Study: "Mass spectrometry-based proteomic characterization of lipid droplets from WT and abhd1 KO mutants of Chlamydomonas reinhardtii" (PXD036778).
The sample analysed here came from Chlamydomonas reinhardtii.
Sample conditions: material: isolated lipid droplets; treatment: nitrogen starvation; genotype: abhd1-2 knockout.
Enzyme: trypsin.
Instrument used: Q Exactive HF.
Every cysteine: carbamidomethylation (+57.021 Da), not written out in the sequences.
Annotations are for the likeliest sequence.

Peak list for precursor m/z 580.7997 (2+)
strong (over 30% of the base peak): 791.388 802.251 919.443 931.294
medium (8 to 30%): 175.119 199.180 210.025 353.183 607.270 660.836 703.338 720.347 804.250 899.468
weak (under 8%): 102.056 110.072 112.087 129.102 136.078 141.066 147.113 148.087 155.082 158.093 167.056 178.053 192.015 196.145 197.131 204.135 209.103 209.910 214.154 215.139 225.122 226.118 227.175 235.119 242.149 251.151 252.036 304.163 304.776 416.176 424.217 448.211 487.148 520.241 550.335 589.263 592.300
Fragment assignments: 175.119: y1 +R, 304.163: y2 +E, 520.241: y4 +SE, 607.270: y5 +S, 720.347: y6 +L, 791.388: y7 +A, 919.443: y8 +Q, 242.149: b2 +QL, 158.093: y1-NH3, 416.176: y3-NH3, 589.263: y5-H2O, 703.338: y6-NH3, 225.122: b2-NH3, 353.183: b3-NH3, 424.217: b4-NH3, 214.154: a2, 102.056: Imm-E, 112.087: Imm-R-NH3
Candidates, best first:
  QLQALSSEER, probability 0.99
Molecular formula: C47H81N15O19
Mass error: +1.3 ppm
Explained intensity: 41%
Bonds covered: 7 of 9
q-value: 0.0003